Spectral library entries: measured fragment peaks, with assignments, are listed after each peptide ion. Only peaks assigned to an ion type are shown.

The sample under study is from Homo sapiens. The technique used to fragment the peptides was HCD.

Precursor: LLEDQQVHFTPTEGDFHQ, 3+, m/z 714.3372
110.072[18] imm H,
120.081[6] imm F,
147.077[3] y1,
199.181[100] a2,
215.139[7] internal LE-CO,
227.176[40] b2,
243.134[7] internal LE,
244.093[3] internal DQ,
284.136[21] y2,
285.135[14] internal HF,
356.221[2] b3,
372.150[6] internal DQQ,
431.205[21] y3,
465.703[6] y8²⁺,
500.200[6] internal PTEGD,
501.195[7] internal EDQQ,
603.252[11] y5,
658.294[6] y11²⁺,
707.820[3] y12²⁺,
732.295[7] y6,
762.842[3] y13-H2O²⁺,
763.347[3] y13-NH3²⁺,
827.374[7] y14-NH3²⁺,
827.872[8] y14-NH3²⁺+i,
833.347[6] y7,
884.390[12] y15-H2O²⁺,
893.398[18] y15²⁺,
912.384[7] y8-H2O,
930.399[37] y8,
948.912[22] y16-H2O²⁺,
957.916[51] y16²⁺,
1014.455[13] y17²⁺,
1031.446[18] y9,
1178.510[14] y10,
1211.611[6] b10,
1315.571[20] y11,
1414.639[5] y12
Reliability: 99%

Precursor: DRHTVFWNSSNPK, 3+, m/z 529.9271
110.072[3] imm H,
120.081[54] imm F,
129.102[17] y1-H2O,
147.113[5] y1,
159.092[60] imm W,
173.129[25] internal TV-CO,
201.124[15] internal TV,
226.155[6] y2-H2O,
244.165[31] y2,
272.135[5] b2,
301.128[4] internal WN,
306.161[19] internal FW-CO,
334.156[21] internal FW,
341.184[5] y3-NH3,
358.209[5] y3,
403.159[3] internal NSSN,
409.194[6] b3,
445.242[17] y4,
471.733[4] b7²⁺,
492.233[23] b4-H2O,
510.242[24] b4,
532.273[43] y5,
581.319[13] a5,
609.310[61] b5,
629.294[16] y6-NH3,
646.315[100] y6,
728.382[5] a6,
756.376[43] b6,
815.367[4] y7-NH3,
832.393[54] y7,
979.466[33] y8
Reliability: 99%

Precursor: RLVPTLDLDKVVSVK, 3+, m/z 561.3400
129.102[95] y1-H2O,
130.086[54] y1-NH3,
147.113[72] y1,
201.123[19] internal LD-CO,
229.118[20] internal LD,
244.129[12] internal DK,
246.181[14] y2,
270.190[9] b2,
330.225[15] y6²⁺,
333.213[29] y3,
341.266[15] a3,
369.260[89] b3,
387.736[8] y7²⁺,
427.217[20] internal PTLD,
432.281[27] y4,
444.281[30] y8²⁺,
501.794[13] y9²⁺,
531.349[33] y5,
539.365[8] a5,
549.350[33] b5-H2O,
555.341[21] prec-H2O³⁺,
558.338[8] y10²⁺,
567.361[70] b5,
616.872[13] b11-H2O²⁺,
625.877[19] b11²⁺,
659.443[18] y6,
675.407[24] b12²⁺,
680.443[21] b6,
774.473[41] y7,
795.471[100] b7,
887.556[16] y8,
908.552[16] b8,
1002.581[22] y9,
1023.582[35] b9
Reliability: 90%

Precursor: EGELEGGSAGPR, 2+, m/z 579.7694
169.060[26] b2-H2O,
187.070[11] b2,
215.137[5] internal EL-CO,
225.121[5] internal EL-H2O,
243.133[17] internal EL,
255.144[4] y2-NH3,
272.169[3] y2,
298.101[19] b3-H2O,
312.165[3] y3-NH3,
316.112[17] b3,
329.190[12] y3,
400.228[3] y4,
544.281[12] y6,
601.301[100] y7,
712.331[11] y8-H2O,
730.341[63] y8,
843.425[18] y9
Reliability: 99%

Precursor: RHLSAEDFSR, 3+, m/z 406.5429
110.073[10] imm H,
112.088[10] imm R-NH3,
120.082[23] imm F,
131.083[11] internal SA-CO,
147.589[19] b2²⁺,
157.110[7] y1-H2O,
158.094[10] y1-NH3,
159.078[11] internal SA,
173.094[7] internal AE-CO,
175.120[26] y1,
195.126[9] b3-H2O²⁺,
201.088[9] internal AE,
201.125[5] internal LS,
204.131[15] b3²⁺,
235.108[10] internal FS,
238.642[71] b4-H2O²⁺,
245.127[11] y2-NH3,
247.648[54] b4²⁺,
251.153[3] internal HL,
262.153[36] y2,
263.104[3] internal DF,
266.175[11] a2,
274.161[10] b5-H2O²⁺,
277.143[17] b2-NH3,
283.167[12] b5²⁺,
294.170[100] b2,
316.116[4] internal AED,
379.259[17] a3,
389.243[5] b3-H2O,
391.213[9] y3-H2O,
392.198[7] y3-NH3,
409.223[92] y3,
466.296[3] a4,
476.277[24] b4-H2O,
494.289[21] b4,
506.242[4] y4-H2O,
507.227[6] y4-NH3,
524.252[84] y4,
537.331[21] a5,
547.317[5] b5-H2O,
565.327[25] b5,
635.284[30] y5-H2O,
653.294[38] y5,
694.368[5] b6,
706.325[3] y6-H2O,
724.332[34] y6,
793.359[6] y7-H2O,
809.397[4] b7,
811.365[16] y7
Reliability: 99%